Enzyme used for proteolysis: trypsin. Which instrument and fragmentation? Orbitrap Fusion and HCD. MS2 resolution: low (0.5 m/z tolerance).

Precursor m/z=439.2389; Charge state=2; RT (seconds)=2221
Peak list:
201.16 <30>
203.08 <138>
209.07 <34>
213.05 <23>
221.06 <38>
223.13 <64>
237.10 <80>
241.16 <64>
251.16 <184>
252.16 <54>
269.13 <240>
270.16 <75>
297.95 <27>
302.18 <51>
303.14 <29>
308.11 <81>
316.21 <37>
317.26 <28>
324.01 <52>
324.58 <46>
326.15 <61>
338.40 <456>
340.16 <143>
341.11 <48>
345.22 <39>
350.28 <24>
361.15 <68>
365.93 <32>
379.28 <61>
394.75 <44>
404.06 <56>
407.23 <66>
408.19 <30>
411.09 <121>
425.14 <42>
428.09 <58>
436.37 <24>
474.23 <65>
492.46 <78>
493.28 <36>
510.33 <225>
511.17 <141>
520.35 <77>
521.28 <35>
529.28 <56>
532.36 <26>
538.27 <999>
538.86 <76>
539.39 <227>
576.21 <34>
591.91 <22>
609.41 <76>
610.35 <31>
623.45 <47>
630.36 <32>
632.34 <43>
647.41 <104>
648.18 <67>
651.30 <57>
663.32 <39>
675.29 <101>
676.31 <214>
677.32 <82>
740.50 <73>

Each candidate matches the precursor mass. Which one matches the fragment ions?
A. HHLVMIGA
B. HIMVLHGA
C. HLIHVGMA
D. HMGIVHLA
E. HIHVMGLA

D, which is HMGIVHLA.

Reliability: 0.98
Fragment ions:
* 538.27 = b5
* 338.40 = b6 2+
* 269.13 = b2
* 251.16 = b2-H2O
* 340.16 = y3
* 203.08 = y2
* 675.29 = b6
* 308.11 = b3-H2O
* 520.35 = b5-H2O
* 609.41 = y6
* 740.50 = y7
* 241.16 = a2
* 326.15 = b3
* 521.28 = b5-H2O iso1
* 610.35 = y6 iso1